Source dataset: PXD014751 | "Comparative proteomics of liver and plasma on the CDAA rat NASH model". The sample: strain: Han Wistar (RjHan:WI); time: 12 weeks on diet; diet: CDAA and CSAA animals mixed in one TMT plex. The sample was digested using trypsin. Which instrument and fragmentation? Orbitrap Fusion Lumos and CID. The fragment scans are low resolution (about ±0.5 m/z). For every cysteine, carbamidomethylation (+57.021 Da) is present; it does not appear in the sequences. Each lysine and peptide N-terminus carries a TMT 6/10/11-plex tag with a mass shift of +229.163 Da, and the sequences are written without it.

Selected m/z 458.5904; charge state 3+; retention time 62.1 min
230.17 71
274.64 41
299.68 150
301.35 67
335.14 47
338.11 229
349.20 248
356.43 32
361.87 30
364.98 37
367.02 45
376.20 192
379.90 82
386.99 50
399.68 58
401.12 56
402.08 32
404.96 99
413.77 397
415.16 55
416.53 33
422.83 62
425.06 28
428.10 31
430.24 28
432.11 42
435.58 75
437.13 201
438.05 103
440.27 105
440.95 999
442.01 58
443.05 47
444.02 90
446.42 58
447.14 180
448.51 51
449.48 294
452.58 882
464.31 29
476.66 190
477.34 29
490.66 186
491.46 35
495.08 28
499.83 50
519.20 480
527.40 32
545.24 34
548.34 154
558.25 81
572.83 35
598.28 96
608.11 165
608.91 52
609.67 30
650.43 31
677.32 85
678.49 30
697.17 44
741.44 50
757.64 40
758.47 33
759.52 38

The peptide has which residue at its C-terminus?
K (lysine).

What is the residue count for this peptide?
Residue count: 8.

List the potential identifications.
HCAVETAK (0.99)

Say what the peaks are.
299.68	b3++
349.20	b4++
376.20	y1
379.90	y5-H2O++
413.77	b5++
430.24	y2-NH3
447.14	y2
452.58	parent-H2O+++
490.66	b7-H2O++
548.34	y3
598.28	b3
677.32	y4
678.49	y4 M+1

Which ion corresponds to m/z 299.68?
The identity of the m/z 299.68 peak is b3++: the first 3 residues (HCA), charge 2+.

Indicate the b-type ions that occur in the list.
b3, b4 and b5.

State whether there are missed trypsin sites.
The peptide contains none.